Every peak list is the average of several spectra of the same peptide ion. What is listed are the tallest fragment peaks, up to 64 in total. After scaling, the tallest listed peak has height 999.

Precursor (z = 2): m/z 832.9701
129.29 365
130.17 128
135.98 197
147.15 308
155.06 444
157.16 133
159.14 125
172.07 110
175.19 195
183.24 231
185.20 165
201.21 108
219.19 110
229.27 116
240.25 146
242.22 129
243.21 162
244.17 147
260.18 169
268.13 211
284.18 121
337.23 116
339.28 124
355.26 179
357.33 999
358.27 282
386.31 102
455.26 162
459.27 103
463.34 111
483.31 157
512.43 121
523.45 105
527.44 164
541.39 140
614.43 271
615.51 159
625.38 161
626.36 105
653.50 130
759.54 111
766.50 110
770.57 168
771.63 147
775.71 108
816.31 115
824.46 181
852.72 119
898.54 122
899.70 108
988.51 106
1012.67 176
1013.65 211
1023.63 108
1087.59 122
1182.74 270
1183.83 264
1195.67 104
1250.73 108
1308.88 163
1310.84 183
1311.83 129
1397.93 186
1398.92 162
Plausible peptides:
  PGLSGAGLNQGVSGLPLK (99%)
Modified residues: none
Share of listed intensity explained: 59%
Cleavages seen: 13 of 17
Residues the ladder does not order: P1-G2, G5-A6, G7-L8, G11-V12
Fragment annotation: y3 = 357.33, b2 = 155.06, y1-H2O = 129.29, y1 = 147.15, y3 isotope = 358.27, y6 = 614.43, y12 = 1182.74, b3 = 268.13, y15 = 1397.93, y14 = 1310.84, b4 = 355.26, y10 = 1012.67, y2 = 260.18, y8 = 770.57, y5 = 527.44, b15 = 1308.88, y2-NH3 = 243.21, y15 isotope = 1398.92, a6 = 455.26, a8 = 625.38, b6 = 483.31, a3 = 240.25, b8 = 653.50, y2-H2O = 242.22, y14 isotope = 1311.83, y3-H2O = 339.28, y9 = 898.54, a7 = 512.43, b4-H2O = 337.23, a12 = 1023.63, b14 = 1195.67

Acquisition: The material is from Zea mays. These are HCD spectra. Fragment m/z values are accurate only to about 0.5.